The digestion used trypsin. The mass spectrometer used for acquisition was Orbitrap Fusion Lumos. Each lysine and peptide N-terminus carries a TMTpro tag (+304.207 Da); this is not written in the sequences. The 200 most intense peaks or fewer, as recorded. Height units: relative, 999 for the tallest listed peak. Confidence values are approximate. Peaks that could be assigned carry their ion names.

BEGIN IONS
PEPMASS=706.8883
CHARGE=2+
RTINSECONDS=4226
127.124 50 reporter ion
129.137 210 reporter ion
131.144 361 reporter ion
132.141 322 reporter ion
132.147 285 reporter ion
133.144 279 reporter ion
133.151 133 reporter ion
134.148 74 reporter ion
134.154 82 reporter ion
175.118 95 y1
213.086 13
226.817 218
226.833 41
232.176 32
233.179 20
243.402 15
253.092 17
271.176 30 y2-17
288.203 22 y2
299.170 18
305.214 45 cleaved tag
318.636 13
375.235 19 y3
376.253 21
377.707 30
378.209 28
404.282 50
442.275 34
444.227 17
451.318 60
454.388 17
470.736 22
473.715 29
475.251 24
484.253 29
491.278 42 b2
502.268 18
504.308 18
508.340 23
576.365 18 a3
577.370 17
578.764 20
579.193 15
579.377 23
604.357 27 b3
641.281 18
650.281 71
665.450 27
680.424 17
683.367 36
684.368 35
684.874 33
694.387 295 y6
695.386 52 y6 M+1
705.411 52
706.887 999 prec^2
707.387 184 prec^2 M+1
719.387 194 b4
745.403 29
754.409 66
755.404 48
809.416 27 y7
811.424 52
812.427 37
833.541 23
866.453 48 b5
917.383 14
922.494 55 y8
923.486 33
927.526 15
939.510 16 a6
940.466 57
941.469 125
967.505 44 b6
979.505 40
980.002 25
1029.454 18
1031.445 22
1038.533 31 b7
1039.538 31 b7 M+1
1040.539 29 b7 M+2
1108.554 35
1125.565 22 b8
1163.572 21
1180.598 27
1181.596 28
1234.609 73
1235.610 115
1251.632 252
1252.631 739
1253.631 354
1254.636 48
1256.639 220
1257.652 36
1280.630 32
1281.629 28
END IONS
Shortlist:
  GELDFTASLR - 99%
Modifications: only the fixed ones; Formula: C56[13C]7H102N14[15N]2O20; Bond coverage: 8 of 9; Residues whose order the peaks leave open: G1-E2